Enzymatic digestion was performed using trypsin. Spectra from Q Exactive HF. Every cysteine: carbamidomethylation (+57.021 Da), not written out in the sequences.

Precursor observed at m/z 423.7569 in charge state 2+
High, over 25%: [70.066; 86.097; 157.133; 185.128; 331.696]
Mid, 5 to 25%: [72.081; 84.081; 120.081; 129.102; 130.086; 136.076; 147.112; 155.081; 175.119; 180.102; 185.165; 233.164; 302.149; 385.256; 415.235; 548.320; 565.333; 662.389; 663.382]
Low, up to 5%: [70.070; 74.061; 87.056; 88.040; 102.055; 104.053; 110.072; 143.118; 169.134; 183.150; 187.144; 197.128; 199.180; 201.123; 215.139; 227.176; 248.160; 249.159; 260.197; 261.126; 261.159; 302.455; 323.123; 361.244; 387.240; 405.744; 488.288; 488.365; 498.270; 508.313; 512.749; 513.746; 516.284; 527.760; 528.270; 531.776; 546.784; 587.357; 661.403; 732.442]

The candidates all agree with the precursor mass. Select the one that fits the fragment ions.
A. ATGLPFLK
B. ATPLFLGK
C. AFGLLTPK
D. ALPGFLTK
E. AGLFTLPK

D
b and y ions matched: 2 for A, 1 for B, 1 for C, 8 for D and 1 for E.

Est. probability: 99%
Annotation:
- Imm-P, 70.066
- Imm-T, 74.061
- Imm-K-17, 84.081
- Imm-L/I, 86.097
- Imm-F, 120.081
- y1-18, 129.102
- y1-17, 130.086
- y1, 147.112
- int. PG, 155.081
- a2, 157.133
- b2, 185.128
- int. LT-28, 187.144
- int. LT-18, 197.128
- int. LT, 215.139
- int. FL-28, 233.164
- y2, 248.160
- int. FL, 261.159
- int. PGF, 302.149
- y6^2, 331.696
- y3, 361.244
- int. LPGF, 415.235
- y4, 508.313
- int. PGFLT, 516.284
- y5, 565.333
- y6, 662.389